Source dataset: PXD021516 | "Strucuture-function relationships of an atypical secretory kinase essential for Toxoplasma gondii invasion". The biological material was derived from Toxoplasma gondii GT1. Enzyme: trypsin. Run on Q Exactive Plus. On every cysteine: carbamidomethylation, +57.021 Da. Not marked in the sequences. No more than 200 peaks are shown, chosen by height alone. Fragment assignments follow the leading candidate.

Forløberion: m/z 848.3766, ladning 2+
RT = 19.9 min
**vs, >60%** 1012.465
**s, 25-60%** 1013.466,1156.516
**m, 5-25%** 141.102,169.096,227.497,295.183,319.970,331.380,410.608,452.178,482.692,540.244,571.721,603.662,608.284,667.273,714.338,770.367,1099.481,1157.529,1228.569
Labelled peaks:
141.102: a2
169.096: b2
452.178: b5-17
540.244: b6
667.273: b8-17
714.338: y6
1012.465: y10
1013.466: y10 iso1
1099.481: y11
1156.516: y12
1157.529: y12 iso1
ID: APADNAGSPGGSPCPNAR
ID confidence: 90%
Chemical formula: C67H106N24O26S; Calculated monoisotopic mass: 1694.7431 Da; Mass error: -2.6 ppm; Protein: Endonuclease/exonuclease/phosphatase family protein (TGGT1_288800, S7VY97); Position in protein: 16-33; Precursor neutral mass: 1694.739 Da; Residues whose order the peaks leave open: A1-P2, A3-A6, P9-S12, P13-R18